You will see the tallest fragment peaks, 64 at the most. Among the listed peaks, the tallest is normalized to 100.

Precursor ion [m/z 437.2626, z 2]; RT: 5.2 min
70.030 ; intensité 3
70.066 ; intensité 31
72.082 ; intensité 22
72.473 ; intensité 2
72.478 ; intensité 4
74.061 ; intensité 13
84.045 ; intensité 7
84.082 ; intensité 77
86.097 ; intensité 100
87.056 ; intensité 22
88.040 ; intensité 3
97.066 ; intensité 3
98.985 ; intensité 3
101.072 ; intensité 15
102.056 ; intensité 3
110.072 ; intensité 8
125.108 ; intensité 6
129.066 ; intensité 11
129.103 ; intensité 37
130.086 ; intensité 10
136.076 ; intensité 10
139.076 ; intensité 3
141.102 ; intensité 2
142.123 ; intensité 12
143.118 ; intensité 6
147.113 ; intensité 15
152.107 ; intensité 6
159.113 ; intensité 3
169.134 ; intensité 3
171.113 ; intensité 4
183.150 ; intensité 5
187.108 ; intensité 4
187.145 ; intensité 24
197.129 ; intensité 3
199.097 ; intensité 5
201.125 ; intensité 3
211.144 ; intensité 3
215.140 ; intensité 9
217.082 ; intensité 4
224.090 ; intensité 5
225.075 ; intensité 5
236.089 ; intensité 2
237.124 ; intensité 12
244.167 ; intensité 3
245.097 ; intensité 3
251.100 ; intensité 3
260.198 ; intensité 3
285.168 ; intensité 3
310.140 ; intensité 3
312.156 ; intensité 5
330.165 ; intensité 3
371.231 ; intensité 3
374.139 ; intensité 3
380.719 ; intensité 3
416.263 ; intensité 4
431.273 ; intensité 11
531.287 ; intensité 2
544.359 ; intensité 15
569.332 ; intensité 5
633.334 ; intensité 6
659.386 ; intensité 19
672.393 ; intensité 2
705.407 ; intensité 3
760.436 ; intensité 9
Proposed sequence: LTDLGRAK
Estimated probability: 95%
Mods: none | Formula: C37H68N12O12 | Matched intensity: 57% | Bonds covered: 5 of 7 | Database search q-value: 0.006 | Protein: Chaperonin GroEL (groEL, A0A0K2G9S5) | Protein positions: 313-320 | Species: Nitrospira moscoviensis | Neutral mass: 872.511 Da | Residues the ladder does not order: G5-A7
Fragment assignments:
74.06,imm T
84.08,imm K-17
86.10,imm L/I
88.04,imm D
129.10,y1-18
130.09,y1-17
147.11,y1
187.15,a2
197.13,b2-18
201.13,y2-17
215.14,b2
285.17,internal GRA
312.16,b3-18
330.17,b3
380.72,y7(2+)
431.27,y4
544.36,y5
659.39,y6
760.44,y7

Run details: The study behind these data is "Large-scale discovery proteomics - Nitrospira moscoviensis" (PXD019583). The sample under study is from Nitrospira moscoviensis. The sample: strain: M-1; genome: NZ_CP011801.1; material: cells; medium: NOB mineral salts medium with nitrite; setting: membrane bioreactor, steady state; extract: membrane protein fraction (DDM solubilised). The proteins were cleaved with trypsin. Data acquired on Q Exactive.